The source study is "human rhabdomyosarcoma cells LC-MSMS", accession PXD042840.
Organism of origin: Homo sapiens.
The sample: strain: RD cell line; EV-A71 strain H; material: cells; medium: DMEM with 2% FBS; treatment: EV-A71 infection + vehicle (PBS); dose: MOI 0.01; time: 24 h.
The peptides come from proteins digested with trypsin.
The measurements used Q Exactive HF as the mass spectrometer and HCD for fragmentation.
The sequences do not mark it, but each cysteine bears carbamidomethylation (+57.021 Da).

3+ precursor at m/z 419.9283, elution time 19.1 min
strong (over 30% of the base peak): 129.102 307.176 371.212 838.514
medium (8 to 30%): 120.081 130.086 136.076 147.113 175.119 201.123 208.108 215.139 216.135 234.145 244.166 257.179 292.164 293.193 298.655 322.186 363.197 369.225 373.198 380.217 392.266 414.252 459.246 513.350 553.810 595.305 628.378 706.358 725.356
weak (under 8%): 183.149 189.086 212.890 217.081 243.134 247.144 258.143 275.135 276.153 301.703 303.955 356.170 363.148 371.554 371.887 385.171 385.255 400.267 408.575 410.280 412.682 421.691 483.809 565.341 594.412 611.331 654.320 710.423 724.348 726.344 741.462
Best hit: KYKPLDLRPK
Confidence: 0.99
PTMs: none | Formula: C59H100N16O14 | Monoisotopic mass: 1256.7605 Da | Intensity explained: 40% | Backbone bonds with an ion: 9 of 9 | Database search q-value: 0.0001 | Protein: Large ribosomal subunit protein uL29 (RPL35, P42766) | Position in protein: 77-86 | Species: Homo sapiens
Fragment annotation:
129.102 y1-H2O
838.514 y7
414.252 precursor-NH3^3
392.266 a3
628.378 y5
513.350 y4
147.113 y1
257.179 y4^2
292.164 b2
136.076 imm(Y)
244.166 y2
130.086 y1-NH3
483.809 y8^2
741.462 y6
400.267 y3
565.341 y9^2